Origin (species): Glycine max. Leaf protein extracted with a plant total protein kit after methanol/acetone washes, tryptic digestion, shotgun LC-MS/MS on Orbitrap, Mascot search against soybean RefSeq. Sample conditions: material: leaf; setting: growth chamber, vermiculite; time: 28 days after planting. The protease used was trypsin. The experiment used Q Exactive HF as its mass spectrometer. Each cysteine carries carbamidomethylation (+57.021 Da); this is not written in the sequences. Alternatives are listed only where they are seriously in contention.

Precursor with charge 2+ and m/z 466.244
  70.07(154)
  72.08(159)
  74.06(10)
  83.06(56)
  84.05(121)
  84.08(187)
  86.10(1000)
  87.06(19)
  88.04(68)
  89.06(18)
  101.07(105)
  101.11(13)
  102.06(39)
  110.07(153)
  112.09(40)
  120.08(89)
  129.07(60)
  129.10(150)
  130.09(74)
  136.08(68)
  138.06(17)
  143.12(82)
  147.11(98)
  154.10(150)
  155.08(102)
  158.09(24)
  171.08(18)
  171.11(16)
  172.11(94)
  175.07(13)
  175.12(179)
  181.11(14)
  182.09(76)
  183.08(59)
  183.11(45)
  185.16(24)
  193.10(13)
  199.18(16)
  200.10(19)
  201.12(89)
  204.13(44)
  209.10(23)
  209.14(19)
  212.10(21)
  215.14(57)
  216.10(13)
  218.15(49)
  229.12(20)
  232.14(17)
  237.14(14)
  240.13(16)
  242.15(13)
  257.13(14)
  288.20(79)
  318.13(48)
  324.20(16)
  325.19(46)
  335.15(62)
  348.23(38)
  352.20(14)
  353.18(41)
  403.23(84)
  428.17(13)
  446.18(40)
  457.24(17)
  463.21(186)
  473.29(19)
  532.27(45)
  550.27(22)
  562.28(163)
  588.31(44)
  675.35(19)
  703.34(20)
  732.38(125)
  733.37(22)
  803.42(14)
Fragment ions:
175.12	y1 +R
335.15	y2 +C
463.21	y3 +Q
562.28	y4 +V
675.35	y5 +L
732.38	y6 +G
803.42	y7 +A
200.10	b2 +QA
257.13	b3 +G
158.09	y1-NH3
318.13	y2-NH3
446.18	y3-NH3
182.09	b2-H2O
183.08	b2-NH3
352.20	b4-H2O
353.18	b4-NH3
101.07	a1
172.11	a2
457.24	prec-H2O^2
129.07	internal AG
143.12	internal GL-CO
171.11	internal GL
242.15	internal AGL
72.08	V immonium
84.05	Q-NH3 immonium
86.10	L/I immonium
112.09	R-NH3 immonium
Proposed peptides:
  QAGLVQCR: firm
Calculated monoisotopic mass: 930.4705 Da; Share of listed intensity explained: 53%; Cleavages seen: 7 of 7; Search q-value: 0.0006; Observed mass: 930.473 Da; Order taken from the database: none